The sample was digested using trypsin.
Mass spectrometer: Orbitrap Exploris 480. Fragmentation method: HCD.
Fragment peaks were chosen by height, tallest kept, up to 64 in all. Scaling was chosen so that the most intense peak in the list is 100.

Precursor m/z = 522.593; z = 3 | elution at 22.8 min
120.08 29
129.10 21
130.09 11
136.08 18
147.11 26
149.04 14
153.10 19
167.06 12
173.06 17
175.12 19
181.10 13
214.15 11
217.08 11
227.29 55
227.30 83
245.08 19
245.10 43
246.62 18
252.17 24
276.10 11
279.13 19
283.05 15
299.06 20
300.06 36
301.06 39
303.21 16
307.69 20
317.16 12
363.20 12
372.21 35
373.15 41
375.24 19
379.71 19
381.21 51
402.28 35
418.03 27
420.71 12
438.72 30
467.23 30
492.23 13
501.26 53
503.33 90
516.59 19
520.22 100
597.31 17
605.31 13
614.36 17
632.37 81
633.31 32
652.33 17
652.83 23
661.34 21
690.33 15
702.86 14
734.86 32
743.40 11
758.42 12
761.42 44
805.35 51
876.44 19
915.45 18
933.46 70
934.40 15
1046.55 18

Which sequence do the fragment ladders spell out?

The precursor has m/z 522.593 and charge 3+, which gives a neutral mass of 1564.757 Da.

y series | from C-terminus | start H2O + H+ (19.018):
y1 147.11: +128.09 = K
y2 303.21: +156.10 = R
y3 402.28: +99.07 = V
y4 503.33: +101.05 = T
y5 632.37: +129.04 = E
y6 761.42: +129.05 = E
y7 876.44: +115.02 = D
y8 933.46: +57.02 = G
y9 1046.55: +113.09 = L/I
Final y -> MH+: 519.21 = a stretch of undetermined residues

Take a proton (1.007) as the start and read the b series from the N-terminus:
b2 245.10: +244.09 = a gap (could be M(+15.99) + P, in either order)
b3 373.15: +128.05 = Q
b4 520.22: +147.07 = F
b5 633.31: +113.09 = L/I
b6 690.33: +57.02 = G
b7 805.35: +115.02 = D
b8 934.40: +129.05 = E

From these steps alone: <gap 244.09>QFLGDEETVRK. L is written for L/I.

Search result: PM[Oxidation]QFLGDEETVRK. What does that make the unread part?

Gap 244.09 -> PM[Oxidation] (244.088)
The peptide's calculated mass is 1564.756 Da.

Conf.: very likely
Peaks accounted for:
520.22,b4
503.33,y4
632.37,y5
933.46,y8
501.26,parent-CH4SO^3
381.21,y6^2
805.35,b7
761.42,y6
245.10,b2
373.15,b3
372.21,y6-H2O^2
402.28,y3
734.86,y12^2
633.31,b5
438.72,y7^2
467.23,y8^2
120.08,Imm-F
147.11,y1
252.17,y4^2
652.83,y11-NH3^2
661.34,y11^2
129.10,y1-H2O
307.69,y5-H2O^2
876.44,y7
245.08,int DE
516.59,parent-H2O^3
915.45,y8-H2O
1046.55,y9
652.33,y11-H2O^2
614.36,y5-H2O
597.31,y10^2
173.06,int GD
303.21,y2
690.33,b6
934.40,b8
702.86,y12-CH4SO^2
181.10,b2-CH4SO
492.23,a4
605.31,a5
217.08,int DE-CO
276.10,int M[Oxidation]Q
743.40,y6-H2O
130.09,y1-NH3